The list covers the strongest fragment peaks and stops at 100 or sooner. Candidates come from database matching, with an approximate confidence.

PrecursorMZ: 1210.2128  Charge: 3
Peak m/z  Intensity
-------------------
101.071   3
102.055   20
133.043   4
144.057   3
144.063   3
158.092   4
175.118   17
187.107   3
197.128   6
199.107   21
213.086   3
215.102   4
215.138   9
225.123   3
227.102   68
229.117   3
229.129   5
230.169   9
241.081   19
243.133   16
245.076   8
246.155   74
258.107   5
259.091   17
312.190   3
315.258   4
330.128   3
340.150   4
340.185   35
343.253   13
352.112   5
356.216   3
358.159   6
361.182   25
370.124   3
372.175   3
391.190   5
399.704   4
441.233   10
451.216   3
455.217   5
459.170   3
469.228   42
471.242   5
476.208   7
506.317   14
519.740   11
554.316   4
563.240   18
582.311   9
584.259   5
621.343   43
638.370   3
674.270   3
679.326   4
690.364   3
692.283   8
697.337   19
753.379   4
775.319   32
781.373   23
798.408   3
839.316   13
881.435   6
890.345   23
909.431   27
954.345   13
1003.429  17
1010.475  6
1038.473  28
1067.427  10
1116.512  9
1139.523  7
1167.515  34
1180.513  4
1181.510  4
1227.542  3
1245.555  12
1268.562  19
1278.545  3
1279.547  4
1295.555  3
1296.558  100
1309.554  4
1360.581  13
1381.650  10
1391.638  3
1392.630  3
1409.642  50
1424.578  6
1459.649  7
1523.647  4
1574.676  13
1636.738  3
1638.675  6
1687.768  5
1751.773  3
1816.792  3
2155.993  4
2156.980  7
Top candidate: (+229.16)-LYDC(+57.02)QEEEIPELEIDVDELLDM(+15.99)ESDDAR
Conf.: 99%
Other contenders: nothing close
Formula: C149[13C]4H239N34[15N]O62S2; Calculated mass: 3627.6171 Da; Precursor error: -0.1 ppm; Intensity explained: 92%; Bonds covered: 24 of 27; Stretches of unproven order: P10-E13
Peak labels: y1 = 175.118, y2 = 246.155, y3 = 361.182, y4 = 476.208, y5 = 563.240, y6 = 692.283, y7 = 839.316, y8 = 954.345, y9 = 1067.427, y10 = 1180.513, y11 = 1309.554, y12 = 1424.578, y13 = 1523.647, y14 = 1638.675, y15 = 1751.773, y25+++ = 1003.429, b1 = 343.253, b2 = 506.317, b3 = 621.343, b4 = 781.373, b5 = 909.431, b6 = 1038.473, b7 = 1167.515, b8 = 1296.558, b9 = 1409.642, y1-NH3 = 158.092, y2-NH3 = 229.129, y6-H2O = 674.270, y7-CH4SO = 775.319, y8-CH4SO = 890.345, y10-CH4SO = 1116.512, y11-CH4SO = 1245.555, y12-CH4SO = 1360.581, y13-CH4SO = 1459.649, y14-CH4SO = 1574.676, y15-CH4SO = 1687.768, y16-CH4SO = 1816.792, y19-CH4SO = 2155.993, b8-H2O = 1278.545, b9-H2O = 1391.638, a1 = 315.258, a4 = 753.379, a5 = 881.435, a6 = 1010.475, a7 = 1139.523, a8 = 1268.562, a9 = 1381.650, int DV-CO = 187.107, int PE-CO = 199.107, int DV = 215.102, int EI-CO = 215.138, int EI-H2O = 225.123, int PE = 227.102, int ID = 229.117, int EE-H2O = 241.081, int EI = 243.133, int DE = 245.076, int QE = 258.107, int EE = 259.091, int DVD = 330.128, int EID-H2O = 340.150, int EIP = 340.185, int LEI = 356.216, int EID = 358.159, int EEI = 372.175, int DVDE = 459.170, int EEIP = 469.228, int LEID = 471.242, int PELEI = 582.311, int PELEID = 697.337, imm. Q = 101.071, imm. E = 102.055, imm. C(cam) = 133.043, cleaved tag = 230.169, y10 isotope = 1181.510, b8-H2O isotope = 1279.547, b9-H2O isotope = 1392.630, y19-CH4SO isotope = 2156.980

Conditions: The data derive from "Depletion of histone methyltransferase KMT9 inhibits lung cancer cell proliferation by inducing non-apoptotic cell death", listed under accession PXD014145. The sample originates from Homo sapiens. Sample conditions: strain: A549; material: cells; time: 3 days after transfection; medium: DMEM with 10% fetal calf serum; mixed conditions: siControl and siKMT9alpha knock-down, 4 replicates each. Enzyme used for proteolysis: trypsin. Instrument: Q Exactive, HCD.